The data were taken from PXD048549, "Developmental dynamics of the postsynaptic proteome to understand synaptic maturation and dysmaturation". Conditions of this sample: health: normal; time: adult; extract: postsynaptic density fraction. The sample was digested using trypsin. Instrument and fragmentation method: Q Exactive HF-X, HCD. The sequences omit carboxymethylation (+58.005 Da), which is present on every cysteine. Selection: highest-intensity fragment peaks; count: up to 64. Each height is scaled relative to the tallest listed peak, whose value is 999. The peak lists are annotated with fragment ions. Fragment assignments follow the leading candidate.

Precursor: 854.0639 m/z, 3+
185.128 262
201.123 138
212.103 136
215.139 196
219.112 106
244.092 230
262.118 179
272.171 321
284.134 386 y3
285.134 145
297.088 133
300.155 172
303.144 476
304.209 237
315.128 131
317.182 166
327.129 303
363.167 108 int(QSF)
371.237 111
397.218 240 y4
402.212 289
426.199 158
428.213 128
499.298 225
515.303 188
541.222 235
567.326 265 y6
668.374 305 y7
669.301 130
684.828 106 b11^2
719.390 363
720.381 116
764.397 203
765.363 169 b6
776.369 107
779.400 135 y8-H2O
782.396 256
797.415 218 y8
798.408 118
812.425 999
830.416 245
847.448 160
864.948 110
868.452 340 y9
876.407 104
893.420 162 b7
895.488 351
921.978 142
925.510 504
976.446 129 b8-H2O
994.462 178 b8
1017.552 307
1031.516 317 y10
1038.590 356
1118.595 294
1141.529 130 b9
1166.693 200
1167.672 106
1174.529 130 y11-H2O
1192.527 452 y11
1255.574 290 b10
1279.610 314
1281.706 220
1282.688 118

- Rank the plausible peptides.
  1. KLCQSFQTFNICYAETGLLGAH (0.99)

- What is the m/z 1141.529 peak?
  The ion at m/z 1141.529 is b9, corresponding to the first 9 residues (KLCQSFQTF), charge 1+.

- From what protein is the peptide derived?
  Cytochrome b-c1 complex subunit 1, mitochondrial (UQCRC1, F7IEL0, Callithrix jacchus), residues 336 to 357.